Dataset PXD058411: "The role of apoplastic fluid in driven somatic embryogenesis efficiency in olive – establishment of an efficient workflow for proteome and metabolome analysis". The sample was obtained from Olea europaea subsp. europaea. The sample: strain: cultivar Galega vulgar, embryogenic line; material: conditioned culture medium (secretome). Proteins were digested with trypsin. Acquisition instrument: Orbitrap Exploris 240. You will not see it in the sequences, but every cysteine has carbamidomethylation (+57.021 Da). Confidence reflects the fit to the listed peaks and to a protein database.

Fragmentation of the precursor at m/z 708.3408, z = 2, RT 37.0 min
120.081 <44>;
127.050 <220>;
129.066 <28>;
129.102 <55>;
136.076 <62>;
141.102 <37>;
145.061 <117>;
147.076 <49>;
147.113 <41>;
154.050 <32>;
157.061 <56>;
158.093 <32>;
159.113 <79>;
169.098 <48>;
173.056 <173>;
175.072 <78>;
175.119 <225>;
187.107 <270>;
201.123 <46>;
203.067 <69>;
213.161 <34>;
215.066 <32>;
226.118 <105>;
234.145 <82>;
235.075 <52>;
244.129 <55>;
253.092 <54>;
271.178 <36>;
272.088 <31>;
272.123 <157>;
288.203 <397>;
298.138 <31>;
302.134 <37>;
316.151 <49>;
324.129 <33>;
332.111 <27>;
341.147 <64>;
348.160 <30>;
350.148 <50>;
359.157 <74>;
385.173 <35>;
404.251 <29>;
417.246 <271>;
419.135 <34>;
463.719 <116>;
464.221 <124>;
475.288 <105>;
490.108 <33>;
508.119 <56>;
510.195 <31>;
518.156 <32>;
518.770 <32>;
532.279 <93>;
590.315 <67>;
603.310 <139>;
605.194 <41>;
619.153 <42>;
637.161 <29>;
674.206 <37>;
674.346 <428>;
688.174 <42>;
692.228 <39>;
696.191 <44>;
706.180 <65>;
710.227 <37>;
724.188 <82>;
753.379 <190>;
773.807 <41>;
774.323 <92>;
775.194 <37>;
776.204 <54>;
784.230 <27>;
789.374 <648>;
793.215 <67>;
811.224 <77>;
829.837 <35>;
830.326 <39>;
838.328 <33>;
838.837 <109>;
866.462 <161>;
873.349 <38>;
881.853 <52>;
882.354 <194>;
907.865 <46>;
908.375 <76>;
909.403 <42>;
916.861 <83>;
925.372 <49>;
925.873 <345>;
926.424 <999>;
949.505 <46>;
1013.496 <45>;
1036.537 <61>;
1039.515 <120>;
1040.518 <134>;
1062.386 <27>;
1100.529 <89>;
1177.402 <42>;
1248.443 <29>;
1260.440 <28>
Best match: SDLSM[+15.9949]IYDAGLSK (0.90)
Modified residues: oxidation on M5 | Molecular formula: C60H98N14O23S | Precursor mass error: +1.4 ppm | Matched intensity: 14% | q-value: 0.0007 | Measured neutral mass: 1414.667 Da | Order taken from the database: S1-D2, G10-L11
Labelled peaks: 129.102 -> y1-H2O; 136.076 -> Y immonium; 147.113 -> y1; 175.072 -> a2; 203.067 -> b2; 234.145 -> y2; 298.138 -> b3-H2O; 316.151 -> b3; 385.173 -> b4-H2O; 404.251 -> y4; 475.288 -> y5; 590.315 -> y6; 753.379 -> y7; 866.462 -> y8; 949.505 -> y9-CH4SO; 1013.496 -> y9; 1036.537 -> y10-CH4SO; 1100.529 -> y10